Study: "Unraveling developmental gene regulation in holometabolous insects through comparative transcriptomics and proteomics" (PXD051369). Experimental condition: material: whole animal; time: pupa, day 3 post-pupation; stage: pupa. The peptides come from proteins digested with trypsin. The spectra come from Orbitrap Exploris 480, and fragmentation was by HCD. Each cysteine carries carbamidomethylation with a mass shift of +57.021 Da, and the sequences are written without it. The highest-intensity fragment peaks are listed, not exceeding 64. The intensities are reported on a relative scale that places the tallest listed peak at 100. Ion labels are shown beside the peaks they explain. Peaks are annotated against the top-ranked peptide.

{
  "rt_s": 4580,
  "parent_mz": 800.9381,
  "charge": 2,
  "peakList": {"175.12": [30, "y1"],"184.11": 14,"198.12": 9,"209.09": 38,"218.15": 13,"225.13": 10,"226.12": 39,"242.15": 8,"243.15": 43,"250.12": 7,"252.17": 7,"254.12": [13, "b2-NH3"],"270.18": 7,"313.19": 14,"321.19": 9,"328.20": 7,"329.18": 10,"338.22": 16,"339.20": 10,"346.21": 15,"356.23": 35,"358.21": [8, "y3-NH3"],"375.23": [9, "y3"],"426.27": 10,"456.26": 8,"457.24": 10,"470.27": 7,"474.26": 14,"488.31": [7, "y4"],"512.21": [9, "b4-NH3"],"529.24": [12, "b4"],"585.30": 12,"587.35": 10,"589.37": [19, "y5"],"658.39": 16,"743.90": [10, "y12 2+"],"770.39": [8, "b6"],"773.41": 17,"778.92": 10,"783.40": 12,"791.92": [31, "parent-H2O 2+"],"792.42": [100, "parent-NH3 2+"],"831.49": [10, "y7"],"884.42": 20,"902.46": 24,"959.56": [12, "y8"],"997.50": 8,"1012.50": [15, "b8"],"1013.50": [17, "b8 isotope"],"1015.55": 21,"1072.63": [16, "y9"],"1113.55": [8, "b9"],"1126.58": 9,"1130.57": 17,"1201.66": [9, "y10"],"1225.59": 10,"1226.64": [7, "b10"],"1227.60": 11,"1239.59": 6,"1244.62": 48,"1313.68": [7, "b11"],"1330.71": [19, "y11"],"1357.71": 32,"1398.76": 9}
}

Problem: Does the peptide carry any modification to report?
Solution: No, nothing to report.

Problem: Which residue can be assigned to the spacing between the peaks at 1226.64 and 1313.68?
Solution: They sit 87.04 apart, and that matches serine (S) (residue mass 87.03).

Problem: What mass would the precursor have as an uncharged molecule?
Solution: Neutral mass = 2 × (m/z − 1.00728) = 1599.862 Da.

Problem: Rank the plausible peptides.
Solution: NREELQLETLSIR (confidence 0.99)
Probably mixed in: NKLNDLEDALQQAK/2 at m/z 800.42, with y2 218.15, b2 243.15, y3 346.21, b3 356.23, b4 470.27, y4 474.26, b5 585.30, y5 587.35, y7 773.41, y8 902.46, y9 1015.55, b10 1126.58, y10 1130.57, y11 1244.62